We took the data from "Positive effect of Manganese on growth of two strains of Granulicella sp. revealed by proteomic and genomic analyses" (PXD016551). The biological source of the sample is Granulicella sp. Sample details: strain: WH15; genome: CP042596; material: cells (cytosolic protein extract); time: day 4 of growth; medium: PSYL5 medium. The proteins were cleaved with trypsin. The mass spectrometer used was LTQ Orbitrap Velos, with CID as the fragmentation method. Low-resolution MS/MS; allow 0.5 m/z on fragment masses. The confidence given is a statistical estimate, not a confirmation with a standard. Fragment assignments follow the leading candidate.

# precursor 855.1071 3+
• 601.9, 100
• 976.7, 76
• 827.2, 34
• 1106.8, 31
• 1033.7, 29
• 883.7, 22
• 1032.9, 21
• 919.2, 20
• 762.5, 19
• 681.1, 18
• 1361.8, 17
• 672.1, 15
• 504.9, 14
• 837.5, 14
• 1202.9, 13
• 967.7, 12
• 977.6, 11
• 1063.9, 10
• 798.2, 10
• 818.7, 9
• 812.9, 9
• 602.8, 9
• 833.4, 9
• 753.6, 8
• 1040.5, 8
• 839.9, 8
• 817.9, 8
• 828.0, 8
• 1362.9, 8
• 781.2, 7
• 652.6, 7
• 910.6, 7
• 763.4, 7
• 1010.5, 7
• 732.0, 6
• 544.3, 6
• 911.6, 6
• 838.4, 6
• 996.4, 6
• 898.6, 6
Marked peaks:
mz,ion
601.9,y12++
976.7,y19++
827.2,y16++
1106.8,y21++
883.7,y17++
1032.9,y20++
919.2,y18++
762.5,y15++
681.1,y14++
1361.8,b12
672.1,y14-H2O++
504.9,y10++
1202.9,y12
967.7,y19-H2O++
753.6,y15-H2O++
1040.5,b9
817.9,y16-H2O++
1362.9,b12 13C
652.6,y13++
996.4,b19++
Top candidate: FGFFLDALEYGTPPHGGIALGIDR 0.80 / FGFFLDALEYGTPPHGGIALGLDR 0.20
Observed mass: 2562.299 Da